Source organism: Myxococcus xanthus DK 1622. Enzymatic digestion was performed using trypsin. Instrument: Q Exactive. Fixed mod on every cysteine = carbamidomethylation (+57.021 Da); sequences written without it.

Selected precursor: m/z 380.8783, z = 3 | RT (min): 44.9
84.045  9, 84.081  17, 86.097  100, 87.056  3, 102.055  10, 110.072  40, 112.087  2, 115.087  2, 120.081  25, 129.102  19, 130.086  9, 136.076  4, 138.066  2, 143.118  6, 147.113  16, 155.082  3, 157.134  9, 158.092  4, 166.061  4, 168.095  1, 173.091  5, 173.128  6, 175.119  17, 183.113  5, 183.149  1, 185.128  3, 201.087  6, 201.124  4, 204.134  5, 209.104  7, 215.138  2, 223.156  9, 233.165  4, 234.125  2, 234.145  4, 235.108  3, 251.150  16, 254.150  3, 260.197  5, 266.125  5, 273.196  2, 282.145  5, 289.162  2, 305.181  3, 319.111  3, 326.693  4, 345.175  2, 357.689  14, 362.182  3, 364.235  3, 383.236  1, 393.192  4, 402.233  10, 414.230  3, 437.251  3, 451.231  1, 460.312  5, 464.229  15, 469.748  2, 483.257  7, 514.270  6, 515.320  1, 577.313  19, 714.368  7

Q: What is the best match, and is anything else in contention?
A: LAELHLASMR [high]

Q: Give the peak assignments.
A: y1 +R = 175.119; y3 +SM = 393.192; y4 +A = 464.229; y5 +L = 577.313; y5^2 = 289.162; y6 +H = 714.368; y6^2 = 357.689; y7^2 +L = 414.230; y9^2 +AE = 514.270; b2 +LA = 185.128; y1-17 = 158.092; y8-18^2 = 469.748; a2 = 157.134; internal AE-28 = 173.091; internal AE = 201.087; internal LH-28 = 223.156; internal LH = 251.150; internal LHL = 364.235; internal AELH = 451.231; imm(E-18) = 84.045; imm(L/I) = 86.097; imm(E) = 102.055; imm(H) = 110.072; imm(R-17) = 112.087

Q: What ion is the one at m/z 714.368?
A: The signal at m/z 714.368 is annotated y6: the last 6 residues (HLASMR), charge 1+.

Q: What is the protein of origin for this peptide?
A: Phosphotransferase (MXAN_1290, Q1DCS6), residues 134 to 143.

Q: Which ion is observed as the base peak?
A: The annotation at m/z 86.097 is imm(L/I), which stands for the immonium ion of leucine or isoleucine.

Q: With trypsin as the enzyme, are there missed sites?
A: No missed sites.